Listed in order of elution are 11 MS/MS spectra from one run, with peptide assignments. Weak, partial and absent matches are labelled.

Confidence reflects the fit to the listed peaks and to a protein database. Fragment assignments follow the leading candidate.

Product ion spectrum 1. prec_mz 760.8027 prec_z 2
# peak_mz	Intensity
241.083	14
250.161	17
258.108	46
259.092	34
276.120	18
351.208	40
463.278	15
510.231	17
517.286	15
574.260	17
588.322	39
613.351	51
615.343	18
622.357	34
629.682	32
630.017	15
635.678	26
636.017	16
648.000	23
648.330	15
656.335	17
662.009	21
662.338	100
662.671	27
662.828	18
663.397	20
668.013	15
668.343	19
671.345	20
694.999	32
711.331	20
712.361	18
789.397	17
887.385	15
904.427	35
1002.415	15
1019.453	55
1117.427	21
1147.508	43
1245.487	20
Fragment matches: 276.12 = y2 +QE; 250.16 = b2 +SR[+6.0201]; 351.21 = b3 +T; 887.39 = b8; 1117.43 = b10 +DD; 1245.49 = b11 +Q; 258.11 = y2-H2O; 259.09 = y2-NH3; 517.29 = b5-H3PO4; 588.32 = b6-H3PO4; 789.40 = b8-H3PO4; 904.43 = b9-H3PO4; 1019.45 = b10-H3PO4; 510.23 = b10-H3PO4(2+); 1147.51 = b11-H3PO4; 574.26 = b11-H3PO4(2+)
Putative peptide: SR[+6.0201]TPS[+79.9663]ASNDDQQE 75%; else SR[+6.0201]T[+79.9663]PSASNDDQQE 15%; else SR[+6.0201]TPSAS[+79.9663]NDDQQE 5%
Same sequence; the site is what is uncertain.
Protein match: Small glutamine-rich tetratricopeptide repeat-containing protein alpha (SGTA, O43765); Position in protein: 301-313

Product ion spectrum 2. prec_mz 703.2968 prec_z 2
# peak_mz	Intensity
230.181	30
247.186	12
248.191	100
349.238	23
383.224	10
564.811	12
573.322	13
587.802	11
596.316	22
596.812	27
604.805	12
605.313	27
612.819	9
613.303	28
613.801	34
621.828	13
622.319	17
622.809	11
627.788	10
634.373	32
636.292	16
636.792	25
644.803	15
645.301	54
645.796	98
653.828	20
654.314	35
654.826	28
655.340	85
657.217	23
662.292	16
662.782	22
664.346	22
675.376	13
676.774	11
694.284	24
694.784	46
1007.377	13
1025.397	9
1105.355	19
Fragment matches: 248.19 = y2 +PK[+4.0251]; 349.24 = y3 +T; 634.37 = y6 +PTS; 230.18 = y2-H2O; 654.31 = precursor-H3PO4(2+); 694.28 = precursor-H2O(2+); 694.78 = precursor-NH3(2+)
Putative peptide: QR[+6.0201]S[+79.9663]M[+15.9949]S[+79.9663]PTSTPK[+4.0251] 50%; else other 50%

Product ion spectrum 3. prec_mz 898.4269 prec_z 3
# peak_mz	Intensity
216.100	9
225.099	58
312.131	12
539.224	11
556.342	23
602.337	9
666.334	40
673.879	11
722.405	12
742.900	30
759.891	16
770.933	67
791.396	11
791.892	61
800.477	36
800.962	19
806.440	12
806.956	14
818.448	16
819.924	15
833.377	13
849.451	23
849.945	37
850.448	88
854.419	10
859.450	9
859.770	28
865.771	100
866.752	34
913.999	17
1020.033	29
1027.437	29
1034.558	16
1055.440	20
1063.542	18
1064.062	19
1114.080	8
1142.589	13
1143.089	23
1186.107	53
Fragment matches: 819.92 = y14(2+); 225.10 = b2 +SH; 312.13 = b3 +S; 1055.44 = b11; 673.88 = y12-H3PO4(2+); 722.41 = y13-H3PO4(2+); 770.93 = y14-H3PO4(2+); 806.44 = y15-H3PO4(2+); 914.00 = y17-H3PO4(2+); 1020.03 = y19-H3PO4(2+); 1063.54 = y20-H3PO4(2+); 1114.08 = y21-H3PO4(2+); 1142.59 = y22-H3PO4(2+); 1186.11 = y23-H3PO4(2+); 539.22 = b6-H2O; 865.77 = precursor-H3PO4(3+); 216.10 = int(NT); 1143.09 = y22-H3PO4(2+) isotope
Putative peptide: SHSGTSPDNTAPPPPPPR[+6.0201]PQPSHS[+79.9663]R[+6.0201] 45%; else SHSGTSPDNTAPPPPPPR[+6.0201]PQPS[+79.9663]HSR[+6.0201] 45%
Same sequence; the site is what is uncertain.
Protein match: RalBP1-associated Eps domain-containing protein 1 (REPS1, Q96D71); Position in protein: 535-559

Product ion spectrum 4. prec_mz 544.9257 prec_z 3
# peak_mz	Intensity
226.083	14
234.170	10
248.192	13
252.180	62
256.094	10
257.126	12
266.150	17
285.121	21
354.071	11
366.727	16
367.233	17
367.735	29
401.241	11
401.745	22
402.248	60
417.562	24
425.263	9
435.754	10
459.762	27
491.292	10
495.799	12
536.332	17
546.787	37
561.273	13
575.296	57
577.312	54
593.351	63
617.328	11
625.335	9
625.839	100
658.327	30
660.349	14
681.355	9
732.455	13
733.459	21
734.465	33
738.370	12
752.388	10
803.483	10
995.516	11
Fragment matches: 425.26 = y3 +PFR[+6.0201]; 593.35 = y5 +PA; 435.75 = y7(2+) +R[+6.0201]D; 577.31 = y10(2+) +PAD; 625.84 = y11(2+) +P; 417.56 = y11(3+); 617.33 = y11-NH3(2+); 681.36 = y12-NH3(2+); 285.12 = b3-H3PO4; 266.15 = int(PPA); 561.27 = int(PADR[+6.0201]D); 658.33 = int(PPADR[+6.0201]D)
Putative peptide: SS[+79.9663]QPPADR[+6.0201]DPAPFR[+6.0201] 45%; else S[+79.9663]SQPPADR[+6.0201]DPAPFR[+6.0201] 45%
Same sequence; the site is what is uncertain.
Protein match: Cleavage and polyadenylation specificity factor subunit 1 (CPSF1, Q10570); Position in protein: 765-778

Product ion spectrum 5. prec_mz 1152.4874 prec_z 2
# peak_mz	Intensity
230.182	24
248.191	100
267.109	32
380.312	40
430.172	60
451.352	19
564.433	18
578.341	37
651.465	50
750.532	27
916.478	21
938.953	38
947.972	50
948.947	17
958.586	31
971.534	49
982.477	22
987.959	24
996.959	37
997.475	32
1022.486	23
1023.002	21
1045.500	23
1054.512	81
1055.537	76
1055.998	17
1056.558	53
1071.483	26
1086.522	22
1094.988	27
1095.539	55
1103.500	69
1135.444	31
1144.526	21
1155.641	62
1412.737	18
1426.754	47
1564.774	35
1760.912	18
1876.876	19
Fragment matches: 248.19 = y2 +PK[+4.0251]; 380.31 = y3 +K[+4.0251]; 451.35 = y4 +A; 564.43 = y5 +L; 651.47 = y6 +S; 750.53 = y7 +V; 996.96 = y18(2+); 230.18 = y2-H2O; 947.97 = y18-H3PO4(2+); 987.96 = y18-H2O(2+); 1103.50 = precursor-H3PO4(2+)
Putative peptide: SGS[+79.9663]PS[+79.9663]DNSGAEEM[+15.9949]EVSLAK[+4.0251]PK[+4.0251] 45%; else SGS[+79.9663]PSDNS[+79.9663]GAEEM[+15.9949]EVSLAK[+4.0251]PK[+4.0251] 25%; else S[+79.9663]GSPS[+79.9663]DNSGAEEM[+15.9949]EVSLAK[+4.0251]PK[+4.0251] 10%; else S[+79.9663]GSPSDNS[+79.9663]GAEEM[+15.9949]EVSLAK[+4.0251]PK[+4.0251] 5%
Same sequence; the site is what is uncertain.
Protein match: RAC-alpha serine/threonine-protein kinase (AKT1, P31749); Position in protein: 122-142

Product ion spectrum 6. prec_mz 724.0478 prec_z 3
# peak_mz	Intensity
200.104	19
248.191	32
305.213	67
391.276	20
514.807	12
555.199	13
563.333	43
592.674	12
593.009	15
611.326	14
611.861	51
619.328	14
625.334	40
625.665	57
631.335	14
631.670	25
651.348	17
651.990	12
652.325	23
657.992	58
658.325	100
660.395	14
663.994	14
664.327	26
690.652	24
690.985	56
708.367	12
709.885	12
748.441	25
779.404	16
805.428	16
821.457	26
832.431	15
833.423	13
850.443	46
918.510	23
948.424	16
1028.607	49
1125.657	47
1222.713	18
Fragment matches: 305.21 = y3 +PGK[+4.0251]; 1028.61 = y11; 514.81 = y11(2+); 1125.66 = y12 +P; 563.33 = y12(2+); 1222.71 = y13 +P; 611.86 = y13(2+); 200.10 = b2 +AQ; 948.42 = b9; 651.35 = b7-H3PO4; 779.40 = b8-H3PO4; 850.44 = b9-H3PO4
Putative peptide: AQSVS[+79.9663]PVQAPPPGGSAQLLPGK[+4.0251] 75%; else AQS[+79.9663]VSPVQAPPPGGSAQLLPGK[+4.0251] 10%
Same sequence; the site is what is uncertain.
Protein match: Protein capicua homolog (CIC, Q96RK0); Position in protein: 1809-1830

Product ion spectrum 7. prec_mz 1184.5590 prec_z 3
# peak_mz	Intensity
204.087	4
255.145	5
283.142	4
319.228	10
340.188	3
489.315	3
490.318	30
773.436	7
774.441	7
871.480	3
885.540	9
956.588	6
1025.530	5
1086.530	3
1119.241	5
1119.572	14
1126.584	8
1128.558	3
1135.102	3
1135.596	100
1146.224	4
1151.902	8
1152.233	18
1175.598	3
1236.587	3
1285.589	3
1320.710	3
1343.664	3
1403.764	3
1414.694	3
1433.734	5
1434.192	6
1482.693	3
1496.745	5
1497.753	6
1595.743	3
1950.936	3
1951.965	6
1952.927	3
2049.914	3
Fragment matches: 490.32 = y4; 885.54 = y8; 956.59 = y9 +A; 283.14 = b4; 871.48 = b10; 1128.56 = b12 +QE; 1343.66 = b14 +SQ; 1414.69 = b15 +A; 1482.69 = b30-H3PO4(2+); 255.15 = a4; 1151.90 = precursor-H3PO4(3+); 340.19 = int(PLE); 1152.23 = precursor-H3PO4(3+) isotope
Putative peptide: GPGAPGLAHLQESQAGS[+79.9663]DT[+79.9663]DVEEGK[+4.0251]APQAVPLEK[+4.0251] 50%; else GPGAPGLAHLQES[+79.9663]QAGS[+79.9663]DTDVEEGK[+4.0251]APQAVPLEK[+4.0251] 5%; else other 45%
Same sequence; the site is what is uncertain.

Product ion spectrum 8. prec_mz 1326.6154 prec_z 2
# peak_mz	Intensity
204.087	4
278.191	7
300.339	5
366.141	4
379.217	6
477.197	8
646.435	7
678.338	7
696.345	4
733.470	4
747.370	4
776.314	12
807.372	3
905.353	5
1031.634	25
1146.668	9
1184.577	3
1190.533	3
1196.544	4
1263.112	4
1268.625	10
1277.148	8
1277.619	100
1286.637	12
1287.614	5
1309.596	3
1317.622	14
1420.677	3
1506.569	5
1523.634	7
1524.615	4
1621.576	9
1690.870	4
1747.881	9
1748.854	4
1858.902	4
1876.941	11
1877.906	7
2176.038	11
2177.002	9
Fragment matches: 646.44 = y6; 733.47 = y7 +S; 1031.63 = y10 +GQL; 1146.67 = y11 +D; 1690.87 = y17; 1747.88 = y18 +G; 1876.94 = y19 +E; 2176.04 = y22 +PSD; 477.20 = b3 +FR[+6.0201]S[+79.9663]; 776.31 = b6 +PSD; 905.35 = b7 +E; 1506.57 = b14; 1858.90 = y19-H2O; 379.22 = b3-H3PO4; 678.34 = b6-H3PO4; 807.37 = b7-H3PO4; 1523.63 = b15-H3PO4; 1277.62 = precursor-H3PO4(2+); 1317.62 = precursor-H2O(2+)
Putative peptide: FR[+6.0201]S[+79.9663]PSDEGPGSMGDDGQLSPGVLVR[+6.0201] 90%
Chemical formula: C95[13C]12H171N32O42PS; Mass error: +2.7 ppm; Protein match: Mitogen-activated protein kinase kinase kinase kinase 1 (MAP4K1, Q92918); Position in protein: 403-427

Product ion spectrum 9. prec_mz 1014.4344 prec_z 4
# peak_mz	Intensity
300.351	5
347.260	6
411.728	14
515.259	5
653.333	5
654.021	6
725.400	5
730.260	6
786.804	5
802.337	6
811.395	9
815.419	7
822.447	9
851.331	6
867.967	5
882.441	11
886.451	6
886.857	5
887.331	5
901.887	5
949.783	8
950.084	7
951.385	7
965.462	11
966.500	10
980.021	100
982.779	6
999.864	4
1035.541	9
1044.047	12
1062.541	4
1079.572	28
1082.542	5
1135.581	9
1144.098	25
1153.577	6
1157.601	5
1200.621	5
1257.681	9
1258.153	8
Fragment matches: 515.26 = y4; 725.40 = y6 +PI; 822.45 = y7 +P; 411.73 = y7(2+); 980.02 = y17(2+); 1044.05 = y18(2+) +Q; 1079.57 = y19(2+) +A; 1144.10 = y20(2+) +E; 1200.62 = y21(2+) +L; 1035.54 = y18-NH3(2+); 1135.58 = y20-NH3(2+); 999.86 = b17-H3PO4(2+)
Putative peptide: SKKS[+79.9663]AS[+79.9663]S[+79.9663]ES[+79.9663]EAENLEAQPQSTVRPEEIPPIPENR 15%; else S[+79.9663]KKS[+79.9663]AS[+79.9663]SES[+79.9663]EAENLEAQPQSTVRPEEIPPIPENR 10%; else S[+79.9663]KKS[+79.9663]ASS[+79.9663]ES[+79.9663]EAENLEAQPQSTVRPEEIPPIPENR 10%; else S[+79.9663]KKSAS[+79.9663]S[+79.9663]ES[+79.9663]EAENLEAQPQSTVRPEEIPPIPENR 10%; else other 55%
Same sequence; the site is what is uncertain.

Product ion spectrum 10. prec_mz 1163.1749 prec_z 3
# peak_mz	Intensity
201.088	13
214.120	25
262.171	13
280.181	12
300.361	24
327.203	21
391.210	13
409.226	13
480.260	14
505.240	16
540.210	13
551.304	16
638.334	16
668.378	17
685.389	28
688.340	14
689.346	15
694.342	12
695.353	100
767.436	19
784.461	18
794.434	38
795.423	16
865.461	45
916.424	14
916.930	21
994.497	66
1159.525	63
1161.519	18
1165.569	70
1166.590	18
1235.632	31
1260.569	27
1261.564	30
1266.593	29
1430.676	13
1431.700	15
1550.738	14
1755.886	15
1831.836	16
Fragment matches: 280.18 = y2 +EK[+4.0251]; 409.23 = y3 +E; 480.26 = y4 +A; 551.30 = y5 +A; 638.33 = y6 +S; 695.35 = y7 +G; 794.43 = y8 +V; 865.46 = y9 +A; 994.50 = y10 +E; 1235.63 = y13 +AGI; 214.12 = b2 +NV; 327.20 = b3 +L; 685.39 = b7; 784.46 = b8 +V; 262.17 = y2-H2O; 391.21 = y3-H2O; 1831.84 = y19-H3PO4; 916.42 = y19-H3PO4(2+); 767.44 = b8-NH3; 201.09 = int(AE); 916.93 = y19-H3PO4(2+) isotope
Putative peptide: NVLSSLAVYAEDS[+79.9663]EPES[+79.9663]DGEAGIEAVGSAAEEK[+4.0251] 75%; else NVLSSLAVY[+79.9663]AEDSEPES[+79.9663]DGEAGIEAVGSAAEEK[+4.0251] 10%
Same sequence; the site is what is uncertain.
Protein match: SAP30-binding protein (SAP30BP, Q9UHR5); Position in protein: 6-38

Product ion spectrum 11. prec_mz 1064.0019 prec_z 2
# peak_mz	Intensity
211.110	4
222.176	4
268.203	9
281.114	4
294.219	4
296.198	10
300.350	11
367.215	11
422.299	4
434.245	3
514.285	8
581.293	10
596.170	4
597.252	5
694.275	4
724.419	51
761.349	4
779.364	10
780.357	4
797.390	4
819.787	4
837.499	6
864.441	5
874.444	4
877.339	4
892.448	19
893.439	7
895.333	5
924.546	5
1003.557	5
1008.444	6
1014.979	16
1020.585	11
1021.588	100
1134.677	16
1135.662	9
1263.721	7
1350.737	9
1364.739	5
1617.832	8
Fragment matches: 367.22 = y3 +SEK[+4.0251]; 514.29 = y4 +F; 724.42 = y6 +PL; 837.50 = y7 +L; 924.55 = y8 +S; 1021.59 = y9 +P; 1134.68 = y10 +L; 1263.72 = y11 +E; 1350.74 = y12 +S; 1003.56 = y9-H2O; 296.20 = b3-H3PO4; 895.33 = b8-H3PO4; 1008.44 = b9-H3PO4
Putative peptide: LS[+79.9663]LSS[+79.9663]ESELPSLPLFSEK[+4.0251] 35%; else LS[+79.9663]LS[+79.9663]SESELPSLPLFSEK[+4.0251] 30%; else LSLS[+79.9663]S[+79.9663]ESELPSLPLFSEK[+4.0251] 25%
Same sequence; the site is what is uncertain.
Protein match: Microtubule organization protein AKNA (AKNA, Q7Z591); Position in protein: 1169-1186

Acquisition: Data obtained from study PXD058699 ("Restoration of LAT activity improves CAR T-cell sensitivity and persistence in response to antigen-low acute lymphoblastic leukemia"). The sample is from Homo sapiens. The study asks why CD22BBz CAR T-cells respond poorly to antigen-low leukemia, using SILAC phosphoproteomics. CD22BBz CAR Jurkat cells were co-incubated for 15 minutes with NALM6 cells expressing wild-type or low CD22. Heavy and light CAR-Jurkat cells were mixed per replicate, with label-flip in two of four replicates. The sample: strain: Jurkat (CD22BBz CAR clone) co-incubated with NALM6; material: cells; time: 15 min co-incubation; extract: phosphopeptides (TiO2 and Fe-NTA enrichment); fraction: high pH fraction 11. Protease: trypsin. Which instrument and fragmentation? Q Exactive HF-X and HCD.